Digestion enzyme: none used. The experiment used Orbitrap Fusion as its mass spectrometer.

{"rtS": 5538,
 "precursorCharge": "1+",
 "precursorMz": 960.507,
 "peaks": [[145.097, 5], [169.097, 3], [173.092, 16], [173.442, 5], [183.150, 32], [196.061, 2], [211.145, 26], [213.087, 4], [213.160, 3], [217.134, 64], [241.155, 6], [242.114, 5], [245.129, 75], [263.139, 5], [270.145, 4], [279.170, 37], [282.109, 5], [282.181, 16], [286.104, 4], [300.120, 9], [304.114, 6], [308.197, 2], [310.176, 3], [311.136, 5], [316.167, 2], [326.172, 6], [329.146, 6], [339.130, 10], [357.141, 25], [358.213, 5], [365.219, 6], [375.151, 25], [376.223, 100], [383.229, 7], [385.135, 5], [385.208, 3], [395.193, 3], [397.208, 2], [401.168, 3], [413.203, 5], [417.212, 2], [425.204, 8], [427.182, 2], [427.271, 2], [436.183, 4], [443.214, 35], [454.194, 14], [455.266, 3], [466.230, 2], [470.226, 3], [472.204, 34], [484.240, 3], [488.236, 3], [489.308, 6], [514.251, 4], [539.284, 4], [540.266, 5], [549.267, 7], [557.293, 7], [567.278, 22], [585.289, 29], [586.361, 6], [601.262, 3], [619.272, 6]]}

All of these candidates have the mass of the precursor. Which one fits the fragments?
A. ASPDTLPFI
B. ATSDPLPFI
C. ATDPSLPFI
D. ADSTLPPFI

Candidate B: ATSDPLPFI. b and y ions that find a matching peak: 5 for A, 8 for B, 6 for C and 6 for D.

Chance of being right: 99%
Labelled peaks: 145.10 is a2; 173.09 is b2; 183.15 is int(PL-CO); 211.15 is int(PL); 213.09 is int(DP); 217.13 is int(PF-CO); 245.13 is int(PF); 279.17 is y2; 282.11 is int(SDP-H2O); 286.10 is int(TSD-H2O); 300.12 is int(SDP); 304.11 is int(TSD); 308.20 is int(PLP); 326.17 is int(DPL); 357.14 is b4-H2O; 358.21 is y3-H2O; 375.15 is b4; 376.22 is y3; 401.17 is int(TSDP); 413.20 is int(SDPL); 454.19 is b5-H2O; 455.27 is int(PLPF); 472.20 is b5; 489.31 is y4; 557.29 is a6; 567.28 is b6-H2O; 585.29 is b6; 586.36 is y5